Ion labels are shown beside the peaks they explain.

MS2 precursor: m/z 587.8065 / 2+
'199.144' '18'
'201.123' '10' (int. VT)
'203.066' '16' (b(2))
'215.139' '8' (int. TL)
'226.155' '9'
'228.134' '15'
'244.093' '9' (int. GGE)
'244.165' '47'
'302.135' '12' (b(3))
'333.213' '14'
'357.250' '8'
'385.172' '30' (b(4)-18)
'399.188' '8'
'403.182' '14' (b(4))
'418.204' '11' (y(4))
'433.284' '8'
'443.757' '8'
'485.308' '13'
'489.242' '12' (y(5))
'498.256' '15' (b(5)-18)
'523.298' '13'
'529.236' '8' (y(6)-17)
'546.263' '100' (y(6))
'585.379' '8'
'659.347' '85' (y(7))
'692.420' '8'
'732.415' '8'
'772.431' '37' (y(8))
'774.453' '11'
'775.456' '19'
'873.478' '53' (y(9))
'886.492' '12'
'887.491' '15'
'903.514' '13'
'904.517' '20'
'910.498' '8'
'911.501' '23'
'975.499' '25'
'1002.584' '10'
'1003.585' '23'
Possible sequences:
1) SDVTLIGAGGER | 99%
Theoretical neutral mass: 1173.5990 Da; Intensity explained: 54%; Cleavages seen: 7 of 11; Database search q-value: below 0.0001; Protein: ResB-like domain-containing protein (CT1560, Q8KC66); Order taken from the database: S1-D2, G9-R12

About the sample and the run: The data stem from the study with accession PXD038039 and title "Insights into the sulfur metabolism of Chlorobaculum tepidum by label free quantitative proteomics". The sample was taken from Chlorobaculum tepidum TLS. Sample details: material: whole cell lysate; time: 40 hours post incubation. The proteins were cleaved with trypsin. The technique used to fragment the peptides was HCD.